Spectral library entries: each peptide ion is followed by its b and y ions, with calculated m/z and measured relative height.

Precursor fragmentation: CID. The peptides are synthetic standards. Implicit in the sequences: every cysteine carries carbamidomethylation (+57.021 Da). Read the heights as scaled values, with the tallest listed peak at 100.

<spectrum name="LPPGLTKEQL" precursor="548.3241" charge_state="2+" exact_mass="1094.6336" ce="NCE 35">
<productMz>491.782 885.504 443.256 211.144 482.777 478.302 618.346 517.298 788.451 579.350 707.445 731.430 836.488 365.218</productMz>
<abundance>100 93 47 19 18 8 7 4 4 3 2 2 2 1</abundance>
<annotation>"y9 2+" "y8" "y8 2+" "b2" "b9 2+" "b5" "y5" "y4" "y7" "b6" "b7" "y6" "b8" "b4"</annotation>
</spectrum>

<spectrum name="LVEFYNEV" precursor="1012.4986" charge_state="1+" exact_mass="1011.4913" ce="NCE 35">
<productMz>895.420 652.334 766.377 671.304 800.346 524.235 489.271 361.172 342.202</productMz>
<abundance>100 25 25 20 17 10 7 3 2</abundance>
<annotation>"b7" "b5" "b6" "y5" "y6" "y4" "b4" "y3" "b3"</annotation>
</spectrum>

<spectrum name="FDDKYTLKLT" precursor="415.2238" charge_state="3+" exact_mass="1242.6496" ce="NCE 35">
<productMz>548.798 491.284 562.803 474.329 263.103 120.066 361.245 385.671 575.376 288.192 369.723 433.771 506.225 233.150 378.130</productMz>
<abundance>100 61 29 25 21 14 14 14 14 7 7 7 7 4 4</abundance>
<annotation>"y9 2+" "y8 2+" "b9 2+" "y4" "b2" "y1" "y3" "b6 2+" "y5" "y5 2+" "y6 2+" "y7 2+" "b4" "y2" "b3"</annotation>
</spectrum>

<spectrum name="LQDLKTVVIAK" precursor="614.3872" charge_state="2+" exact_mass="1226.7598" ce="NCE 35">
<productMz>986.624 357.177 758.513 630.419 871.598 493.816 557.845 1010.624 242.150 897.540 1081.662 218.150 331.234 430.302 470.261 541.334 436.302 529.371 798.472 598.356 699.404 379.760 505.816 399.740 449.274 1114.683</productMz>
<abundance>100 55 54 50 44 41 32 30 28 26 23 18 18 15 13 13 12 12 9 7 7 4 3 2 2 2</abundance>
<annotation>"y9" "b3" "y7" "y6" "y8" "y9 2+" "y10 2+" "b9" "b2" "b8" "b10" "y2" "y3" "y4" "b4" "b10 2+" "y8 2+" "y5" "b7" "b5" "b6" "y7 2+" "b9 2+" "b7 2+" "b8 2+" "y10"</annotation>
</spectrum>

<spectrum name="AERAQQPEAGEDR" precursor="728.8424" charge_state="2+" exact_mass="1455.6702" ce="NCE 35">
<productMz>628.803 1167.539 1282.566 910.438 547.247 773.342 684.342 290.146 1100.497 981.475 901.401 556.284 357.188 476.210 1029.460 1038.496 676.290 693.324 781.395 428.225 491.241 451.204 455.723 519.752 584.273</productMz>
<abundance>100 93 92 85 84 76 60 42 38 18 16 15 13 9 8 7 5 4 4 3 2 1 1 1 1</abundance>
<annotation>"y11 2+" "b11" "b12" "b8" "y5" "y7" "b6" "y2" "y10" "b9" "y8" "b5" "b3" "y4" "y9" "b10" "y6" "y12 2+" "b7" "b4" "b9 2+" "y8 2+" "b8 2+" "b10 2+" "b11 2+"</annotation>
</spectrum>

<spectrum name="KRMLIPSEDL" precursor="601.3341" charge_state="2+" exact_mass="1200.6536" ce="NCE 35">
<productMz>642.412 560.256 535.787 478.273 529.328 955.539 673.340 739.465 247.129 826.497 463.203 1073.566 285.203 376.171 413.752 1070.566</productMz>
<abundance>100 85 53 13 7 6 5 4 3 3 2 2 1 1 1 1</abundance>
<annotation>"b5" "y5" "b9 2+" "b8 2+" "b4" "b8" "y6" "b6" "y2" "b7" "y4" "y9" "b2" "y3" "b7 2+" "b9"</annotation>
</spectrum>

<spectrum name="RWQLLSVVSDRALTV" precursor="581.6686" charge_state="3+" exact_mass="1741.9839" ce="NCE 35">
<productMz>762.936 813.460 706.394 219.134 491.795 670.875 761.415 535.311 883.515 442.261 559.356 860.484 523.796 674.383</productMz>
<abundance>100 29 12 7 6 5 4 3 3 2 2 2 1 1</abundance>
<annotation>"b13 2+" "b14 2+" "b12 2+" "y2" "b8 2+" "b11 2+" "y7" "b9 2+" "b7" "b7 2+" "y5" "y8" "y10 2+" "y6"</annotation>
</spectrum>

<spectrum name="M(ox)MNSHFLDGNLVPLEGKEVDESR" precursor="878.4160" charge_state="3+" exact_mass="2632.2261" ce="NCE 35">
<productMz>1258.627 629.817 1375.613 1122.027 821.426 582.234 764.285 638.776 734.332 792.915 919.448 679.352 1077.545 992.396 1048.491 1186.548 391.194 688.310 862.427 935.481 1009.015 1121.061 1163.461 525.213 617.217 735.894 736.837 1161.575 1276.545 262.151 393.126 480.158 496.702 524.749 581.291 605.289 1014.979 1049.418 1178.082 1357.696 460.228 506.221 950.458 1064.514 1230.064 1243.603</productMz>
<abundance>100 75 42 33 28 25 22 19 19 19 19 17 17 14 14 14 11 11 11 11 11 11 11 8 8 8 8 8 8 6 6 6 6 6 6 6 6 6 6 6 3 3 3 3 3 3</abundance>
<annotation>"y11" "y11 2+" "b12" "b20 2+" "y15 2+" "b10 2+" "b6" "b11 2+" "y6" "y14 2+" "y8" "y12 2+" "y19 2+" "b8" "y9" "b21 2+" "y3" "b12 2+" "y7" "y17 2+" "y18 2+" "y20 2+" "b10" "b9 2+" "b5" "y13 2+" "b13 2+" "y10" "b11" "y2" "b3" "b4" "b8 2+" "y9 2+" "y10 2+" "y5" "b18 2+" "b9" "y21 2+" "y12" "y8 2+" "y4" "b17 2+" "b19 2+" "b22 2+" "y22 2+"</annotation>
</spectrum>

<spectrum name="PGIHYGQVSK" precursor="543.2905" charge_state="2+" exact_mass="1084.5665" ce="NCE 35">
<productMz>681.357 518.293 818.416 494.764 852.436 568.288 377.188 409.711 466.253 939.468 405.224 234.145 988.521 753.368 461.272 268.166 333.213 625.309 426.722 470.238 931.500 341.182 155.081 313.158</productMz>
<abundance>100 84 79 70 52 47 45 44 42 41 40 33 30 29 22 16 16 16 15 14 11 7 6 4</abundance>
<annotation>"y6" "y5" "y7" "y9 2+" "b8" "b5" "b7 2+" "y7 2+" "y8 2+" "b9" "b4" "y2" "y9" "b7" "y4" "b3" "y3" "b6" "b8 2+" "b9 2+" "y8" "y6 2+" "b2" "b6 2+"</annotation>
</spectrum>

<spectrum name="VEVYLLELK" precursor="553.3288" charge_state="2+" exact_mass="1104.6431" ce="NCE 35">
<productMz>877.539 778.471 229.118 328.187 502.324 615.408 389.239 717.418 604.334 846.461 1006.582 260.197 439.273 491.250 503.795 959.545</productMz>
<abundance>100 42 39 12 12 12 11 9 6 5 5 4 4 4 3 3</abundance>
<annotation>"y7" "y6" "b2" "b3" "y4" "y5" "y3" "b6" "b5" "b7" "y8" "y2" "y7 2+" "b4" "y8 2+" "b8"</annotation>
</spectrum>